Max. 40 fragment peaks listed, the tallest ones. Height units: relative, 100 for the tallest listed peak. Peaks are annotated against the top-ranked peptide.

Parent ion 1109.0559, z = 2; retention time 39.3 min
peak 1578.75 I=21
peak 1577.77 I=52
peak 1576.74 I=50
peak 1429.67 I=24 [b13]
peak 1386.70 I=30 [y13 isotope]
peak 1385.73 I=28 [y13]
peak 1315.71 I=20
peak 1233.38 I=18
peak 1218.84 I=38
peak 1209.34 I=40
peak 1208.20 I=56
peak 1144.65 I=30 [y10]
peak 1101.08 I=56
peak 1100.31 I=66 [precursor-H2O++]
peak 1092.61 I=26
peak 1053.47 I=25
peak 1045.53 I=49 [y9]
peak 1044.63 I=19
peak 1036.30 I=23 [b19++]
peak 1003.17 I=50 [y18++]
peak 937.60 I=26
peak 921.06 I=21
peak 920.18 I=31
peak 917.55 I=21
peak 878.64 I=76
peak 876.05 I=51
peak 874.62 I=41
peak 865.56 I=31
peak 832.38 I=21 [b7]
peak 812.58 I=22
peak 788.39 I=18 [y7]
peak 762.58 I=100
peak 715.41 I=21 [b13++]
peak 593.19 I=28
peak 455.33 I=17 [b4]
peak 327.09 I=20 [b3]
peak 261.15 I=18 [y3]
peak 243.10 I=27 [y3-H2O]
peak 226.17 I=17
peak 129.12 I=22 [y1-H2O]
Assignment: VLNQFDDAGIVTRHNFEGGK
ID confidence: fairly high
Mods: none; Calculated mass: 2216.0974 Da; Share of listed intensity explained: 34%; Bonds covered: 9 of 19; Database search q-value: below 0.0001; Precursor neutral mass: 2216.097 Da

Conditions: The enzyme used for digestion was trypsin. The peptide ions were fragmented by HCD; the mass spectrometer was Orbitrap Fusion. Fragment masses are of low resolution, good to about 0.5 m/z.